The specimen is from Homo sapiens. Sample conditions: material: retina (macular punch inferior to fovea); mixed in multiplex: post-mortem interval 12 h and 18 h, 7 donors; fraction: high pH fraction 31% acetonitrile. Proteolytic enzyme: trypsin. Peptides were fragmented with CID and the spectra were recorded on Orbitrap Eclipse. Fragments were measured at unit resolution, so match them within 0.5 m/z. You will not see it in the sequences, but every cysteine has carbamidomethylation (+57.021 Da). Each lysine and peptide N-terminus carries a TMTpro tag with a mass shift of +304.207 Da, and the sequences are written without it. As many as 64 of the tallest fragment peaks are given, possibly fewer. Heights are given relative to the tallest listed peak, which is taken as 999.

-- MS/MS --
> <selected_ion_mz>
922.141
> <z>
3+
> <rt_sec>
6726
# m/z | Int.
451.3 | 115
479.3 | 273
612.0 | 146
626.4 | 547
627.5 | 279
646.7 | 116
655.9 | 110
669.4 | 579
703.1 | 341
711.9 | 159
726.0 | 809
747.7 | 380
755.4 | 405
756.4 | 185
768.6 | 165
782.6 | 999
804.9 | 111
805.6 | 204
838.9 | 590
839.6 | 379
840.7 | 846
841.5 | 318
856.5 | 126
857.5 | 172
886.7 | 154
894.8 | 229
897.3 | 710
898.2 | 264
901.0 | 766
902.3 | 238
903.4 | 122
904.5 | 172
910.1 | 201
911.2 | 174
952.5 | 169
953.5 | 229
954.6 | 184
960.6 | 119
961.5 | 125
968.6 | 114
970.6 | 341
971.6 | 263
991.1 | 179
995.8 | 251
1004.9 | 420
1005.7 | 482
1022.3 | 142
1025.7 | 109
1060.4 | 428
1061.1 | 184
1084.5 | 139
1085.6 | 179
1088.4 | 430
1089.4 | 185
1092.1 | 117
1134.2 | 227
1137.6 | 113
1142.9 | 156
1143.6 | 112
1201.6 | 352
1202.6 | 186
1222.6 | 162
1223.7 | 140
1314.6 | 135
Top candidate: DIPNILDHDLIIWFGDM[Oxidation]NFR
Estimated confidence: near certain
Lower-ranked matches: none close
Mods: oxidation on M17; Monoisotopic mass: 2763.4015 Da; Intensity explained: 45%; Protein: Inositol polyphosphate 5-phosphatase K (INPP5K, Q9BT40); Species: Homo sapiens; Neutral mass: 2763.401 Da; Residues the ladder does not order: D1-I5, G15-R20
Fragment annotation: {"y6": 755.4, "y7": 902.3, "y8": 1088.4, "y9": 1201.6, "y10": 1314.6, "y13(2+)": 840.7, "b5": 857.5, "b6": 970.6, "b7": 1085.6, "b8": 1222.6, "b8(2+)": 612.0, "b9(2+)": 669.4, "b10(2+)": 726.0, "b11(2+)": 782.6, "b12(2+)": 838.9, "b14(2+)": 1005.7, "y6 M+1": 756.4, "y7 M+1": 903.4, "b6 M+1": 971.6, "y8 M+1": 1089.4, "y9 M+1": 1202.6, "b8 M+1": 1223.7}